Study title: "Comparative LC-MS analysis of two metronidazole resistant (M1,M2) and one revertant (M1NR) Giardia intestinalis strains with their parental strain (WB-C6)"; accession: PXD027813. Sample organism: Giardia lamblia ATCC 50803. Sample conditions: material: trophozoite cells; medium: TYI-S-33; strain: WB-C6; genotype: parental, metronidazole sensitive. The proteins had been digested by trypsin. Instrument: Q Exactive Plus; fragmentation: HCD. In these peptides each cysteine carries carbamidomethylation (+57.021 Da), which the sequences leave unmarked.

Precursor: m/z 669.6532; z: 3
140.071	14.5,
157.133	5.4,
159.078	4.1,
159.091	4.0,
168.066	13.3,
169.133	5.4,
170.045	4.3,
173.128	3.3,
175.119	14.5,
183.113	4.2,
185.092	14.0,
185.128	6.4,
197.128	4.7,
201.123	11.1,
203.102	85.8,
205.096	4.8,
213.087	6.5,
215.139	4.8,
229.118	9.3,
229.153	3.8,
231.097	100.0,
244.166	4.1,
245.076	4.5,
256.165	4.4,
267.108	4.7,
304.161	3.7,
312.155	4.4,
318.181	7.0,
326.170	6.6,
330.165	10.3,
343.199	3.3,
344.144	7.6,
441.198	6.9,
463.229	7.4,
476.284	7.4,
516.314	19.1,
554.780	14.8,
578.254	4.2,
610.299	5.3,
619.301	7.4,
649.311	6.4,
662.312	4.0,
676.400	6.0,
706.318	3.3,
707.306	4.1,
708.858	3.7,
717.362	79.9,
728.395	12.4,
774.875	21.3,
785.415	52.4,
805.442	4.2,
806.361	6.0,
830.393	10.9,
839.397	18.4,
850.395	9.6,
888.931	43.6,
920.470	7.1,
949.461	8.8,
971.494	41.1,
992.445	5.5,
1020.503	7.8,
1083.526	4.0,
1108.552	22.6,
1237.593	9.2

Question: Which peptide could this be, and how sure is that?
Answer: TEVEDPVEHWGPDLVER
Posterior probability: 0.99

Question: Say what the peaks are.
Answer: imm(W) = 159.091, int PV-CO = 169.133, y1 = 175.119, int PV = 197.128, int EV-CO = 201.123, a2 = 203.102, b2-H2O = 213.087, int EV = 229.118, b2 = 231.097, int ED = 245.076, int EH = 267.108, y2 = 304.161, b3-H2O = 312.155, int PVE = 326.170, b3 = 330.165, int VED = 344.144, b4-H2O = 441.198, int PVEH = 463.229, y4 = 516.314, y9++ = 554.780, y10-H2O++ = 610.299, y10++ = 619.301, int PVEHW = 649.311, y12++ = 717.362, y6 = 728.395, y13++ = 774.875, y7 = 785.415, y14-H2O++ = 830.393, y14++ = 839.397, y15++ = 888.931, y8 = 971.494, y9 = 1108.552, y10 = 1237.593

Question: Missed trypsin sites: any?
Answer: None were missed.

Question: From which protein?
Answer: Flagellar exit site protein (GL50803_008855, A8BCE5, Giardia intestinalis), residues 776 to 792.

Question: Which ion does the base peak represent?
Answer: The peak at m/z 231.097 is assigned to b2, which represents the first 2 residues (TE), charge 1+.

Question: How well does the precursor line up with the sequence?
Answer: -0.2 ppm, based on a calculated m/z of 669.6533.